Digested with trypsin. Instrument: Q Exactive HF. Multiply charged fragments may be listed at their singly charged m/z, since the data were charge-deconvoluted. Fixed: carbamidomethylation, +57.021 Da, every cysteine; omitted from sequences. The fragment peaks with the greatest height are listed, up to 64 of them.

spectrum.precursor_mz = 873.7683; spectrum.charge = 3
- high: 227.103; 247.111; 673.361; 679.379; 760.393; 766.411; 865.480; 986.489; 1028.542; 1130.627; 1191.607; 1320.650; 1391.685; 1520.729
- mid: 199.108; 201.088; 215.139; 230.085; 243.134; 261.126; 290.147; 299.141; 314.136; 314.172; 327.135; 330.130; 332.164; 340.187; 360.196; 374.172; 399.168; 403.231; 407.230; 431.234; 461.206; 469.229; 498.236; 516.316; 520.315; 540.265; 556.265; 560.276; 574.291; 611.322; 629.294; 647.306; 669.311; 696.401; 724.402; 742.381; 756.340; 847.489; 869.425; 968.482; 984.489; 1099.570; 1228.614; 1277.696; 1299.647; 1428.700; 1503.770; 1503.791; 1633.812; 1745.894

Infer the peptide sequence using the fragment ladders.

The precursor sits at m/z 873.7683 with charge 3+, so the neutral mass is 2618.283 Da.

The y-ion series, read from the C-terminus, with a start of 19.018 (water plus a proton):
y2 290.147: +271.129 = a mass that would fit D + R
y3 403.231: +113.084 = L/I
y4 516.316: +113.085 = L/I
y5 679.379: +163.063 = Y
y6 766.411: +87.032 = S
y7 865.480: +99.069 = V
y8 1028.542: +163.062 = Y
y9 1191.607: +163.065 = Y
y10 1320.650: +129.043 = E
y11 1391.685: +71.035 = A
y12 1520.729: +129.044 = E
y13 1633.812: +113.083 = L/I
End of the y ladder to MH+: 985.48 = an open gap

b series, N-terminal residue first, counted from a proton (1.007):
b2 247.111: +246.104 = a mass that would fit M(+15.99) + V
b3 360.196: +113.085 = L/I
b4 431.234: +71.038 = A
b5 560.276: +129.042 = E
b6 673.361: +113.085 = L/I
b7 760.393: +87.032 = S
b9 986.489: +226.096 = a mass that would fit E + P
b10 1099.570: +113.081 = L/I
b11 1228.614: +129.044 = E
b12 1299.647: +71.033 = A
b13 1428.700: +129.053 = E

The steps fix (246.104 Da)LAELS(226.096 Da)LEAEYYVSYLL(271.129 Da), where a mass stands for residues that they leave open. Leu and Ile weigh the same, so both are written L.

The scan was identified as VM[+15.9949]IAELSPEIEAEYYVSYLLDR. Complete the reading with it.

VM[+15.9949] accounts for the 246.104 gap (calc. 246.104).
PE accounts for the 226.096 gap (calc. 226.095).
DR accounts for the 271.129 gap (calc. 271.128).
The peptide's calculated mass is 2618.283 Da.

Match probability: 0.99
Peak annotations: y2 290.147 | y3 403.231 | y4 516.316 | y5 679.379 | y6 766.411 | y7 865.480 | y8 1028.542 | y9 1191.607 | y10 1320.650 | y11 1391.685 | y12 1520.729 | y13 1633.812 | b2 247.111 | b3 360.196 | b4 431.234 | b5 560.276 | b6 673.361 | b7 760.393 | b9 986.489 | b10 1099.570 | b11 1228.614 | b12 1299.647 | b13 1428.700 | b7-18 742.381 | b9-18 968.482 | int. PE-28 199.108 | int. AE 201.088 | int. EL-28 215.139 | int. PE 227.103 | int. EL 243.134 | int. M[+15.9949]I 261.126 | int. YY-28 299.141 | int. SPE 314.136 | int. IAE 314.172 | int. YY 327.135 | int. EAE 330.130 | int. M[+15.9949]IA 332.164 | int. PEI 340.187 | int. M[+15.9949]IAE 461.206 | int. PEIE 469.229 | int. PEIEA 540.265 | int. PEIEAE 669.311